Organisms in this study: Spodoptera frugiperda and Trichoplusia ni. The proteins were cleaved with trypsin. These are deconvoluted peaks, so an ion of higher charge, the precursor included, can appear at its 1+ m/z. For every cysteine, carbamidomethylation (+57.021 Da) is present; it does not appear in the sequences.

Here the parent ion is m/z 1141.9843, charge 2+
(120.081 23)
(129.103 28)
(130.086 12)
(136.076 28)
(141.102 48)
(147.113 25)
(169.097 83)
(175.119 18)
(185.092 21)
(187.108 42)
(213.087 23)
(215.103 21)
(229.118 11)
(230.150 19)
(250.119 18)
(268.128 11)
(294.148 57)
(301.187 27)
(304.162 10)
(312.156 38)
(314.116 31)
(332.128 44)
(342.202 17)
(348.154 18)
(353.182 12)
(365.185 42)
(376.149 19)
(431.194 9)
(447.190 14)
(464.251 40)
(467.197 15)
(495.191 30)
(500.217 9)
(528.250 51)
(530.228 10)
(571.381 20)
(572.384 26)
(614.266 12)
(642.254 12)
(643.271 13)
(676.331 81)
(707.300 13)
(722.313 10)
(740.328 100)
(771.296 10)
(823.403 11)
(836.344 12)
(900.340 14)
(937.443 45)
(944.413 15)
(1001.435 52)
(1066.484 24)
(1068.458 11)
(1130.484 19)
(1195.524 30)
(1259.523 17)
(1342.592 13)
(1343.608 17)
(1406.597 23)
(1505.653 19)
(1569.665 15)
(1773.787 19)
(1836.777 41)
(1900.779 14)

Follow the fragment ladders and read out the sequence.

Converting the precursor at m/z 1141.9843 (2+) to neutral mass gives 2281.954 Da.

y ions: C-terminus first, starting mass water plus a proton (19.018):
y1 147.113: +128.095 = K
y2 294.148: +147.035 = M(+15.99)
y3 365.185: +71.037 = A
y4 528.250: +163.065 = Y
y5 643.271: +115.021 = D
y6 740.328: +97.057 = P
y8 944.413: +204.085 = a gap that may be F + G (this step gives no order)
y9 1001.435: +57.022 = G
y10 1130.484: +129.049 = E
y11 1259.523: +129.039 = E
y12 1406.597: +147.074 = F
y13 1569.665: +163.068 = Y
y? 1900.779: +331.114 = a gap (residues unknown)
From the final y ion to the full peptide (MH+): 382.18 = a gap (residues unknown)

The b ladder begins at 1.007 (a proton) and is read from the N-terminus:
b2 215.103: +214.096 = a gap that may be D + V (this step gives no order)
b3 312.156: +97.053 = P

The complement of y 1900.779 lies 71.03 from b 312.156: A

What the steps support is (214.096 Da)PA(331.114 Da)YFEEG(204.085 Da)PDYAM(+15.99)K; they leave the rest open.

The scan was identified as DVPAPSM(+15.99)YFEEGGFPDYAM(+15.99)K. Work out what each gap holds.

DV accounts for the 214.096 gap (calc. 214.095).
PSM(+15.99) accounts for the 331.114 gap (calc. 331.120).
GF accounts for the 204.085 gap (calc. 204.090).
Whole peptide: calculated 2281.955 Da, measured 2281.954.

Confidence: 99%
Fragment matches: y1 at 147.113, y2 at 294.148, y3 at 365.185, y4 at 528.250, y5 at 643.271, y6 at 740.328, y8 at 944.413, y9 at 1001.435, y10 at 1130.484, y11 at 1259.523, y12 at 1406.597, y13 at 1569.665, y16 at 1900.779, b2 at 215.103, b3 at 312.156, y1-18 at 129.103, y1-17 at 130.086, y2-64 at 230.150, y3-64 at 301.187, y4-64 at 464.251, y6-64 at 676.331, y6-18 at 722.313, y7-64 at 823.403, y9-64 at 937.443, y10-64 at 1066.484, y11-64 at 1195.524, y12-64 at 1342.592, y13-64 at 1505.653, y16-64 at 1836.777, a2 at 187.108, int(PSM(+15.99)-18) at 314.116, int(PSM(+15.99)) at 332.128, int(PAPS) at 353.182, int(PDY) at 376.149, int(PDYA) at 447.190, int(PSM(+15.99)Y) at 495.191, int(PAPSM(+15.99)) at 500.217, imm F at 120.081, imm Y at 136.076